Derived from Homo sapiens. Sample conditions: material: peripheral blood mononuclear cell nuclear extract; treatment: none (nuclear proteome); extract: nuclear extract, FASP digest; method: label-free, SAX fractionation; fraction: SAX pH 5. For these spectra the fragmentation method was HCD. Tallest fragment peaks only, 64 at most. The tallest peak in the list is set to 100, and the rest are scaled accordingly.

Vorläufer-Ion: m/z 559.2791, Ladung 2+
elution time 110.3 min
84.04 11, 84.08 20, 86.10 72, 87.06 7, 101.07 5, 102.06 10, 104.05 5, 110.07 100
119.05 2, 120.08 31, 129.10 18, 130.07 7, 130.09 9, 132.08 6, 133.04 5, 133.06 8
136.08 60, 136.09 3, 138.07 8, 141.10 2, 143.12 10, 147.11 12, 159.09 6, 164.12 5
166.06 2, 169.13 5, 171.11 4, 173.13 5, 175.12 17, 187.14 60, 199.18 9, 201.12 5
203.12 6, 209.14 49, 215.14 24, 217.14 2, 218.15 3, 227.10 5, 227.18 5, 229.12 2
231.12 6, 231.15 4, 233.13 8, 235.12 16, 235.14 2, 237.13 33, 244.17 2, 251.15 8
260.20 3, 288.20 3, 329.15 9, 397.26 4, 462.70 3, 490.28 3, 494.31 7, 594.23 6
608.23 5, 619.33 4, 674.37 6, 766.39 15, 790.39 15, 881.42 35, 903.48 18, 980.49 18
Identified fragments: 110.07 -> imm(H), 86.10 -> imm(L/I), 209.14 -> a2, 881.42 -> y7, 237.13 -> b2, 120.08 -> imm(F), 980.49 -> y8, 175.12 -> y1, 766.39 -> y6, 84.04 -> imm(E-H2O), 102.06 -> imm(E), 104.05 -> imm(M), 619.33 -> y5, 490.28 -> y4, 288.20 -> y2
Matches: {"HVDFEAMLR": "99%"}
Precursor mass error: +4.5 ppm
Intensity explained: 47%
Bond coverage: 7 of 8
Protein: Splicing factor YJU2 (YJU2, Q9BW85)
Location: 166-174
Species: Homo sapiens